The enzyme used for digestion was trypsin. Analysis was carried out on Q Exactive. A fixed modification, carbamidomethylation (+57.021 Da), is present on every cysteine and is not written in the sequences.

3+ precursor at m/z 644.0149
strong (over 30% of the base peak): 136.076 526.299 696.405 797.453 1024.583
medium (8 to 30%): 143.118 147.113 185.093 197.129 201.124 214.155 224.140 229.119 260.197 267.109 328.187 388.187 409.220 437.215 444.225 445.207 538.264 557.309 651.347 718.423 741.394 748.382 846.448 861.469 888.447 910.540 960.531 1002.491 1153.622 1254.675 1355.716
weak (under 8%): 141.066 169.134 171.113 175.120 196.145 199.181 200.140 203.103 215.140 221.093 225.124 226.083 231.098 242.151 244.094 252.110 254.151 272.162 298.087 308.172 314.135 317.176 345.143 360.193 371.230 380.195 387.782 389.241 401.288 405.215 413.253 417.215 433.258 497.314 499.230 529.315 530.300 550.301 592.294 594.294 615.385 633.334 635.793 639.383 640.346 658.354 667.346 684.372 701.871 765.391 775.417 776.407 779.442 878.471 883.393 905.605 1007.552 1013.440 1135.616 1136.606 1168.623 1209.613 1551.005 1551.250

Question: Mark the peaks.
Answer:
| m/z | ion |
|---|---|
| 136.076 | immonium Y |
| 143.118 | GI-CO internal |
| 147.113 | y1 |
| 171.113 | GI internal |
| 185.093 | TT-H2O internal |
| 197.129 | IT-H2O internal |
| 203.103 | TT internal |
| 214.155 | a2 |
| 215.140 | IT internal |
| 221.093 | YG internal |
| 224.140 | b2-H2O |
| 225.124 | b2-NH3 |
| 226.083 | EN-H2O internal |
| 231.098 | TE internal |
| 242.151 | b2 |
| 244.094 | EN internal |
| 254.151 | GIT-H2O internal |
| 260.197 | y2 |
| 267.109 | HE internal |
| 272.162 | GIT internal |
| 308.172 | GLH internal |
| 345.143 | TEN internal |
| 371.230 | y3-H2O |
| 380.195 | LHE internal |
| 388.187 | b3-NH3 |
| 389.241 | y3 |
| 405.215 | b3 |
| 409.220 | TGLH internal |
| 437.215 | GLHE internal |
| 444.225 | b4-H2O |
| 445.207 | b4-NH3 |
| 526.299 | y4 |
| 557.309 | b5-H2O |
| 639.383 | y5 |
| 658.354 | b6-H2O |
| 696.405 | y6 |
| 779.442 | y7-H2O |
| 797.453 | y7 |
| 888.447 | b8-H2O |
| 910.540 | y8 |
| 1002.491 | b9-H2O |
| 1007.552 | y9-NH3 |
| 1024.583 | y9 |
| 1135.616 | y10-H2O |
| 1136.606 | y10-NH3 |
| 1153.622 | y10 |
| 1254.675 | y11 |
| 1355.716 | y12 |

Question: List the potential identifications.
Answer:
- QLYGITTENITGLHELK	very strong, 99%

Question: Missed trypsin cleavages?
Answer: None.